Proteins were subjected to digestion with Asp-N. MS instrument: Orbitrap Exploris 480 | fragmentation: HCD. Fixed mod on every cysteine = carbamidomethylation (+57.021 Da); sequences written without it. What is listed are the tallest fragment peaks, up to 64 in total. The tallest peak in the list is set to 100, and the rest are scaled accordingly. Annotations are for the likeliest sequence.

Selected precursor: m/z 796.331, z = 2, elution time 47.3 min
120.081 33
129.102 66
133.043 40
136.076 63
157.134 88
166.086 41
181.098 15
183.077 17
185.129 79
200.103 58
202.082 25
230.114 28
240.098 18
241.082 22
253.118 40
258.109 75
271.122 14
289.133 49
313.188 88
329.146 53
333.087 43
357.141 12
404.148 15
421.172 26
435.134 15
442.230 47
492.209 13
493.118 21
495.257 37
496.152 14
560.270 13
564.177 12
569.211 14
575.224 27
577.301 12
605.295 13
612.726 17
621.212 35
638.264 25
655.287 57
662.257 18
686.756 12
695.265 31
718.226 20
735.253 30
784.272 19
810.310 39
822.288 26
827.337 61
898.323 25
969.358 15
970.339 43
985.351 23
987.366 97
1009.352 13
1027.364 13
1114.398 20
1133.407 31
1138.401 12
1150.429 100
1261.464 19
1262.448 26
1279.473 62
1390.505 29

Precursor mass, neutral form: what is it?
Mass (neutral) 1590.647 Da, computed as (m/z − 1.00728) × 2.

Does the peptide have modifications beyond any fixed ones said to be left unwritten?
The answer is no.

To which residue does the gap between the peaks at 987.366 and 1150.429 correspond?
Difference 163.063, in line with tyrosine (Y) (residue mass 163.063).

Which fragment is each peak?
y1 +F at 166.086; y2 +S at 253.118; y4 +KN at 495.257; y5 +C at 655.287; y7 +GD at 827.337; y8 +C at 987.366; y9 +Y at 1150.429; y10 +E at 1279.473; b2 +LA at 185.129; b3 +Q at 313.188; b4 +E at 442.230; b5 +Y at 605.295; y5-NH3 at 638.264; y7-NH3 at 810.310; y8-H2O at 969.358; y8-NH3 at 970.339; y9-NH3 at 1133.407; y10-H2O at 1261.464; y10-NH3 at 1262.448; y11-NH3 at 1390.505; y11-H2O 2+ at 695.265; a2 at 157.134; a5 at 577.301; internal-AQ at 200.103; internal-NS at 202.082; internal-QE-CO at 230.114; internal-QE-H2O at 240.098; internal-QE at 258.109; internal-CK at 289.133; internal-AQE at 329.146; internal-CGD at 333.087; internal-QEY at 421.172; internal-AQEY at 492.209; internal-CGDC at 493.118; internal-YCGD at 496.152; Imm-F at 120.081; Imm-C(cam) at 133.043; Imm-Y at 136.076

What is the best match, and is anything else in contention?
LAQEYCGDCKNSF
Match probability: 0.99
Competing matches: none found

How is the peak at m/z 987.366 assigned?
The ion at m/z 987.366 is y8, corresponding to the last 8 residues (CGDCKNSF), charge 1+.

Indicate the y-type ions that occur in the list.
y1, y2, y4, y5, y7, y8, y9 and y10.

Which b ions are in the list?
b2, b3, b4 and b5.